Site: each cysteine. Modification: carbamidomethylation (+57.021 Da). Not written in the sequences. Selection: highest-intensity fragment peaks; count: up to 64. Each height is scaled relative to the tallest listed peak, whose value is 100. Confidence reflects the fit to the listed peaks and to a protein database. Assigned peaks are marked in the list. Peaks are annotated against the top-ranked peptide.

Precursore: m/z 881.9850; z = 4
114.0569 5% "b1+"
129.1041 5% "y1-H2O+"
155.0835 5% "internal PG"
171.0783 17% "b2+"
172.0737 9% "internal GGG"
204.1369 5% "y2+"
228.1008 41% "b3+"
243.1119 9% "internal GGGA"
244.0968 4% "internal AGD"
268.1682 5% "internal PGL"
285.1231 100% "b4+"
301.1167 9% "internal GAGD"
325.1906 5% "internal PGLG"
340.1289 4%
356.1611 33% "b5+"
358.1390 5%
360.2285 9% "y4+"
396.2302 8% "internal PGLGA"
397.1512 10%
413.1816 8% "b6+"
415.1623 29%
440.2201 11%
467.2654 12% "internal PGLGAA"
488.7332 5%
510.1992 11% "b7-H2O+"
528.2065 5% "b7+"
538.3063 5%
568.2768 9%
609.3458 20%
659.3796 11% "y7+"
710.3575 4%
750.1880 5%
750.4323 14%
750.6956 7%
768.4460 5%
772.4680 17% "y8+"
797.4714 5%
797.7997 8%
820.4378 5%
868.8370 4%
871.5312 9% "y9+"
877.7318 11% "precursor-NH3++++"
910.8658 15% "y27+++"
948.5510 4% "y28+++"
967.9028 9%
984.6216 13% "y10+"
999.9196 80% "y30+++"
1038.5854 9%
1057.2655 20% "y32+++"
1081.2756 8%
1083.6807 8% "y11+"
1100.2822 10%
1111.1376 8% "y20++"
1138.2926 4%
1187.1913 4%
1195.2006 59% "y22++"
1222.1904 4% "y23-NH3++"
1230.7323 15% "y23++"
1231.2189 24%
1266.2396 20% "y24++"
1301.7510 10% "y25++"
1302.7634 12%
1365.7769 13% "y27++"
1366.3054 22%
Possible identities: {"(+42.01)-AGGGAGDPGLGAAAAPAPETREHLFKVLVIGELGVGK": 0.99}
Modified residues: acetylation on the N-terminus; Molecular formula: C157H254N44O48; Calculated mass: 3523.8787 Da; Matched intensity: 71%; Bonds covered: 21 of 36; From protein: Ras-related protein Rab-32 (RAB32, Q13637); Order not shown by the fragments: P8-G9, G11-A12, P16-A17, P18-K26, G31-L33, G34-V35, G36-K37

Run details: The sample comes from Homo sapiens. Proteolytic enzyme: trypsin. MS2 fragmentation method: HCD.